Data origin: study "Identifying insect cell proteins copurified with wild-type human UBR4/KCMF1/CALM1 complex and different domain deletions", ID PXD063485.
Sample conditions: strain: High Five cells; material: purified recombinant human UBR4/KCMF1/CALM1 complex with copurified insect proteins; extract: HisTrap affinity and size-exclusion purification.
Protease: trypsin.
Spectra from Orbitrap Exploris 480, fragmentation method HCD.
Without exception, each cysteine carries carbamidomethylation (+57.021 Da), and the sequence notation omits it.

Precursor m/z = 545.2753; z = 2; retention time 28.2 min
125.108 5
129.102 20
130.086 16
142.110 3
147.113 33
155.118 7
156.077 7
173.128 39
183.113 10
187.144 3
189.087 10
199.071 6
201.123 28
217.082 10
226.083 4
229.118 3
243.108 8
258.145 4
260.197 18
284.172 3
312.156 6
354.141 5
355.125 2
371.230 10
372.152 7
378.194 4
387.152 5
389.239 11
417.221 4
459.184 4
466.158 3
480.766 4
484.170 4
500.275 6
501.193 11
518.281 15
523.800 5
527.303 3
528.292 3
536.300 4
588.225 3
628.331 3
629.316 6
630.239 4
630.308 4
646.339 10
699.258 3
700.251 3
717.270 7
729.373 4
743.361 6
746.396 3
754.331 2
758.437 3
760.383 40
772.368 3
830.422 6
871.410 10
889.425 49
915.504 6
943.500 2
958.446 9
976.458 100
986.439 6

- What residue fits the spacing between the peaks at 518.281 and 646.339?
  A difference of 128.058 is observed; it matches glutamine (Q), residue mass 128.059.

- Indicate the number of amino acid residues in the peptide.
  A total of 9 residues.

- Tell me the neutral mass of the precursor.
  Neutral mass: 1088.536 Da; formula: (m/z − 1.00728) × 2.

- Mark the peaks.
  976.458 (y8+) | 889.425 (y7+) | 760.383 (y6+) | 173.128 (a2+) | 147.113 (y1+) | 201.123 (b2+) | 129.102 (y1-H2O+) | 260.197 (y2+) | 130.086 (y1-NH3+) | 518.281 (y4+) | 389.239 (y3+) | 501.193 (ENQE internal) | 371.230 (y3-H2O+) | 646.339 (y5+) | 183.113 (b2-H2O+) | 189.087 (SE-CO internal) | 217.082 (SE internal) | 871.410 (y7-H2O+) | 958.446 (y8-H2O+) | 243.108 (NQ internal) | 372.152 (ENQ internal) | 743.361 (y6-NH3+) | 312.156 (b3-H2O+) | 629.316 (y5-NH3+) | 500.275 (y4-H2O+) | 199.071 (SE-H2O internal) | 387.152 (QEE internal) | 354.141 (ENQ-H2O internal) | 459.184 (SENQ internal) | 628.331 (y5-H2O+)

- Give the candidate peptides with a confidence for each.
  LSENQEEIK, probability 99%

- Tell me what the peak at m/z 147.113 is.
  The ion observed at m/z 147.113 is y1+. It represents the last residue (K), charge 1+.

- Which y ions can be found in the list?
  y1, y2, y3, y4, y5, y6, y7 and y8.

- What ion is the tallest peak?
  Peak m/z 976.458 -> y8+: the last 8 residues (SENQEEIK), charge 1+.

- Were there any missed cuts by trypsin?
  None present.